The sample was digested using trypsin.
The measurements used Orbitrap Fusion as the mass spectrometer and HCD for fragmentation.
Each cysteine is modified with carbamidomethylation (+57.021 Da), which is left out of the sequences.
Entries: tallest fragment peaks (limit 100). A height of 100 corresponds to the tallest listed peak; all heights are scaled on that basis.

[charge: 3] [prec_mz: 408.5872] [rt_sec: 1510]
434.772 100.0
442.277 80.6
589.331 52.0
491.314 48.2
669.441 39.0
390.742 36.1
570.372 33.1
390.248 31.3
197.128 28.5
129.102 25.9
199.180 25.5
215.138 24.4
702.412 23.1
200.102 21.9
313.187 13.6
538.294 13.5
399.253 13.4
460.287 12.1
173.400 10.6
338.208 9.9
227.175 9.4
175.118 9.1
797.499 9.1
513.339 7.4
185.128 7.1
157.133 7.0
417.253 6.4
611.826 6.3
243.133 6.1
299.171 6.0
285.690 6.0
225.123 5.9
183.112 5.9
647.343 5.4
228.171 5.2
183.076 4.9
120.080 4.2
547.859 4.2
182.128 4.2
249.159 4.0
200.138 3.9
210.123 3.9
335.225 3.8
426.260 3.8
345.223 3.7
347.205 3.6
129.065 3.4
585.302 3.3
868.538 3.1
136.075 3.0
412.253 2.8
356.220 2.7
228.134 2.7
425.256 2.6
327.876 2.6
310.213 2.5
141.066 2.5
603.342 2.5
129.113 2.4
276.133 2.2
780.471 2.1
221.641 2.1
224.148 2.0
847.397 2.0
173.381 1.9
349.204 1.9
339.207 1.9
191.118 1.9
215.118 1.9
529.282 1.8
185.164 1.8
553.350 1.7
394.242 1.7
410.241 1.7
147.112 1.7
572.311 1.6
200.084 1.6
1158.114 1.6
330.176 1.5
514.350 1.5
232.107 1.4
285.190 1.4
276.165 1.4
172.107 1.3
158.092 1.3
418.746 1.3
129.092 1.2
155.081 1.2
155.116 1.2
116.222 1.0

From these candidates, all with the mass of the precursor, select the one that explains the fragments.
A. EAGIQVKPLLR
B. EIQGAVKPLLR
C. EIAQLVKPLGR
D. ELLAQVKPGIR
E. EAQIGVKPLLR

D. Matching the b and y ions to the spectrum gives 2 for A, 4 for B, 11 for C, 16 for D and 2 for E.

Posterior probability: 0.99
Annotated peaks:
129.11 imm. R
155.08 int PG
157.13 int LA-CO
158.09 y1-NH3
172.11 int AQ-CO
175.12 y1
185.13 int LA
199.18 int LL-CO
200.10 int AQ
200.14 int QV-CO
215.14 a2
221.64 y4^2+
225.12 b2-H2O
227.18 int LL
228.13 int QV
228.17 int VK
243.13 b2
285.69 y5^2+
299.17 int AQV
313.19 int LAQ
327.88 y9^3+
335.23 y6^2+
338.21 b3-H2O
345.22 y3
356.22 b3
390.74 y7-NH3^2+
399.25 y7^2+
412.25 int LAQV
426.26 y8-NH3^2+
434.77 y8^2+
442.28 y4
491.31 y9^2+
547.86 y10^2+
553.35 y5-NH3
570.37 y5
669.44 y6
780.47 y7-NH3
797.50 y7
868.54 y8